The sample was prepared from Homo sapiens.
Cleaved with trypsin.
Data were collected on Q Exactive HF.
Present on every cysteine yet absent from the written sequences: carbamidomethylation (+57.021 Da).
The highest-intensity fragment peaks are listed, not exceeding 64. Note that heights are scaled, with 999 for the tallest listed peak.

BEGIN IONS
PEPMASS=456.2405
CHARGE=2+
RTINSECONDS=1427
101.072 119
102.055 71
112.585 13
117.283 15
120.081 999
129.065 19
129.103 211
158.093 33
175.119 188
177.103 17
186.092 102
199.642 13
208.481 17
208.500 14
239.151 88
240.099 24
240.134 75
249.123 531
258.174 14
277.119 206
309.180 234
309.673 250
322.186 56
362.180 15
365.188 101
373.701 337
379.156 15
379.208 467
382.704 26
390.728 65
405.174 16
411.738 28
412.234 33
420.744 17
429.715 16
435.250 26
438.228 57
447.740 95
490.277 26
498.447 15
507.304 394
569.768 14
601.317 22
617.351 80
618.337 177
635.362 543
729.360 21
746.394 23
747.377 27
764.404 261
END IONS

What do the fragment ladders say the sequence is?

The neutral mass is 910.466 Da for the 2+ precursor at m/z 456.2405.

y series from the C-terminal end, starting value H2O + H+ (19.018):
y1 175.119: +156.101 = R
y2 322.186: +147.067 = F
y3 379.208: +57.022 = G
y4 507.304: +128.096 = K
y5 635.362: +128.058 = Q
y6 764.404: +129.042 = E
Remainder from the last y ion to MH+: 147.07 = F

Take a proton (1.007) as the start and read the b series from the N-terminus:
b2 277.119: +276.112 = a gap, perhaps E + F
b3 405.174: +128.055 = Q

With a calculated mass of 910.466 Da, FEQKGFR is the matched peptide.

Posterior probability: 0.99
Assigned peaks:
- y1+, 175.119
- y2+, 322.186
- y3+, 379.208
- y4+, 507.304
- y5+, 635.362
- y6+, 764.404
- y6++, 382.704
- b2+, 277.119
- b3+, 405.174
- y1-NH3+, 158.093
- y3-NH3+, 362.180
- y4-NH3+, 490.277
- y5-NH3+, 618.337
- y5-NH3++, 309.673
- y6-H2O+, 746.394
- y6-NH3+, 747.377
- y6-H2O++, 373.701
- a2+, 249.123
- immonium Q, 101.072
- immonium E, 102.055
- immonium F, 120.081